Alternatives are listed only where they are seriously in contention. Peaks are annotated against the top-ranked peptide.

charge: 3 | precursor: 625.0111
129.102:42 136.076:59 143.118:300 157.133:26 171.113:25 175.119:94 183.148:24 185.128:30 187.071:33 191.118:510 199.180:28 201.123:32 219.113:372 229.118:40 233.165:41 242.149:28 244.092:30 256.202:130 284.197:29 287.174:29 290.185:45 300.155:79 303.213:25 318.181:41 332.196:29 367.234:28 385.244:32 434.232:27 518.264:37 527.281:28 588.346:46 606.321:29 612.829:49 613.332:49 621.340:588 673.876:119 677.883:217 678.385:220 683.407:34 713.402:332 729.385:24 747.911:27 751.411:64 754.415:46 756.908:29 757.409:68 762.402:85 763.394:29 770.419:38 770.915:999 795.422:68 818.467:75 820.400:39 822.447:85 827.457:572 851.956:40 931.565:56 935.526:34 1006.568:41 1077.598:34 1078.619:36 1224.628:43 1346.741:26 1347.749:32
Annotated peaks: 303.213 (y2 +RK) | 588.346 (y5 +GLD) | 751.411 (y6 +Y) | 822.447 (y7 +A) | 935.526 (y8 +L) | 1006.568 (y9 +A) | 1077.598 (y10 +A) | 1346.741 (y13 +PTA) | 673.876 (y13^2+) | 795.422 (y15^2+ +NE) | 851.956 (y16^2+ +I) | 171.113 (b1 +(cam)-I) | 284.197 (b2 +I) | 527.281 (b4 +NE) | 129.102 (y1-H2O) | 729.385 (y14-H2O^2+) | 606.321 (b5-H2O) | 143.118 (a1) | 256.202 (a2) | 136.076 (immonium Y) | 1347.749 (y13 isotope)
Possible sequences:
* (cam)-IINEPTAAALAYGLDRK - 75%
* other - 25%
Neutral mass: 1872.011 Da

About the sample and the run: The protein sample was treated with trypsin for digestion. Fragment spectra were generated by HCD and measured on Q Exactive.